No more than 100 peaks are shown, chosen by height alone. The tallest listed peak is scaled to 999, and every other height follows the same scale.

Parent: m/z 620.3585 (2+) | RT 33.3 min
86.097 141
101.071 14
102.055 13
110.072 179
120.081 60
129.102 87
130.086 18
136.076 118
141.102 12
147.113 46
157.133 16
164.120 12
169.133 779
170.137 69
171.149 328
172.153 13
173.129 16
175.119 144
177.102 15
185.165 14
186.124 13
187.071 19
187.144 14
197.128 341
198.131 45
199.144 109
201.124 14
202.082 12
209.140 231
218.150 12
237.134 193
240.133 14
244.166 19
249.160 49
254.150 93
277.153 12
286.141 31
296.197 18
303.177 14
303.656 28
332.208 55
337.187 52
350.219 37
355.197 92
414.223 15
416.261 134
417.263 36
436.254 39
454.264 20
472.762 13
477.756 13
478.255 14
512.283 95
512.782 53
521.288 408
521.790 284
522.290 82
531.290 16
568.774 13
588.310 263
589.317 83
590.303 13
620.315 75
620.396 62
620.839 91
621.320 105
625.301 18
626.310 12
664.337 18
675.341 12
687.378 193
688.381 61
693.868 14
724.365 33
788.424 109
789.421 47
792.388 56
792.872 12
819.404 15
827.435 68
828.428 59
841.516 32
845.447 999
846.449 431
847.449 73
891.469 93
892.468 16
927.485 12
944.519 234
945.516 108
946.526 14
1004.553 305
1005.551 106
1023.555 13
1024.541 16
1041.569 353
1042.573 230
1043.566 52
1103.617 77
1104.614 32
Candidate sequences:
#1 VVPVGTVGDLQR 99%
Chemical formula: C54H94N16O17
Precursor mass error: +3.4 ppm
Cleavages seen: 10 of 11
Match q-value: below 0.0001
Protein: Aminopeptidase P family protein (DPR02_34460, A0AAQ0F641)
Protein positions: 420-431
Neutral mass: 1238.702 Da
Stretches of unproven order: none
Explained peaks: y_1 175.119; y_2 303.177; y_3 416.261; y_4 531.290; y_5 588.310; y_6 687.378; y_7 788.424; y_8 845.447; y_9 944.519; y_9 2+ 472.762; y_10 1041.569; y_10 2+ 521.288; b_2 199.144; b_3 296.197; y_8-H2O 827.435; y_8-NH3 828.428; y_8-H2O 2+ 414.223; y_9-NH3 927.485; y_10-H2O 1023.555; y_10-NH3 1024.541; y_10-H2O 2+ 512.283; a_2 171.149; internal VP-CO 169.133; internal TV-CO 173.129; internal VP 197.128; internal TV 201.124; internal PVG 254.150; internal GDL 286.141; internal PVGT 355.197; internal PVGTV 454.264; imm. L/I 86.097; imm. Q 101.071; internal VP-CO isotope 170.137; a_2 isotope 172.153; internal VP isotope 198.131; y_3 isotope 417.263; y_10-H2O 2+ isotope 512.782; y_10 2+ isotope 521.790; y_10 2+ 2nd isotope 522.290; y_5 isotope 589.317; y_6 isotope 688.381; y_7 isotope 789.421; y_8 isotope 846.449; y_8 2nd isotope 847.449; y_9 isotope 945.516; y_9 2nd isotope 946.526; y_10 isotope 1042.573

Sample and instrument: The biological material was derived from Burkholderia sp. H5.7(2011). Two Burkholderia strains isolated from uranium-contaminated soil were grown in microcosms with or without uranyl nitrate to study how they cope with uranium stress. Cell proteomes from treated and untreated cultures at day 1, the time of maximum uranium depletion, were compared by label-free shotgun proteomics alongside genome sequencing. Experimental condition: strain: SRS-46; genome: SAMN08567954; material: cells; treatment: uranyl nitrate; dose: 1000 µM uranium; time: 1 day; medium: 4 M medium with 0.04% yeast extract. Protein digestion was performed with trypsin. MS/MS acquired on Q Exactive.